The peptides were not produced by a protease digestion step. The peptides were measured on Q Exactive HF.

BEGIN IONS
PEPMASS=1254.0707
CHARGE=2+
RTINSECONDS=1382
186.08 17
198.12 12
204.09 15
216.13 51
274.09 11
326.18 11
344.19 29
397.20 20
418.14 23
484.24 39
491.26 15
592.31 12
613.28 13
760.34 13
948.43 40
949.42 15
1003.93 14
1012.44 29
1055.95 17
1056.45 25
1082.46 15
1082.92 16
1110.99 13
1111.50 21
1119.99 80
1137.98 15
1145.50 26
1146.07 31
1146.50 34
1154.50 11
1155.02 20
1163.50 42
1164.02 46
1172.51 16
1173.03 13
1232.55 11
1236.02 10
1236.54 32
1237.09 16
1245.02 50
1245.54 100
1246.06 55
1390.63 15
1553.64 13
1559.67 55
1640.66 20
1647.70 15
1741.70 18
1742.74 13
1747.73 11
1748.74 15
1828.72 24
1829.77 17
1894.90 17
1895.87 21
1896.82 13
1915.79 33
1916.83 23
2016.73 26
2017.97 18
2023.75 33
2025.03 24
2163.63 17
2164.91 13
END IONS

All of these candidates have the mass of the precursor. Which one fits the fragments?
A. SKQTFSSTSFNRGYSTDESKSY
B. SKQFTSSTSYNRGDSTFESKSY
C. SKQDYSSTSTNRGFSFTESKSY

Answer: B
Matching b and y ions: 17 for A, 23 for B and 14 for C.

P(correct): 99%
Fragment ions:
* 1245.54 = precursor-NH3++
* 1119.99 = b20++
* 1559.67 = b14
* 1246.06 = precursor-NH3++ 13C
* 216.13 = b2
* 1245.02 = precursor-H2O++
* 1164.02 = b21++ 13C
* 1163.50 = b21++
* 948.43 = y8
* 484.24 = y4
* 1146.50 = y20++
* 1915.79 = y17
* 1012.44 = b18++
* 344.19 = b3
* 1056.45 = b19++ 13C
* 1828.72 = y16
* 1916.83 = y17 13C
* 1111.50 = b20-NH3++
* 1640.66 = y14
* 397.20 = y3
* 1155.02 = b21-NH3++
* 1741.70 = y15
* 1894.90 = b17
* 1055.95 = b19++
* 491.26 = b4
* 949.42 = y17-H2O++
* 1082.46 = y19++
* 1390.63 = y12
* 1137.98 = y20-NH3++
* 1748.74 = b16 13C
* 1003.93 = b18-NH3++
* 760.34 = y6
* 613.28 = y5
* 1553.64 = y13
* 1110.99 = b20-H2O++
* 198.12 = b2-H2O
* 592.31 = b5
* 1747.73 = b16
* 326.18 = b3-H2O
* 1154.50 = b21-H2O++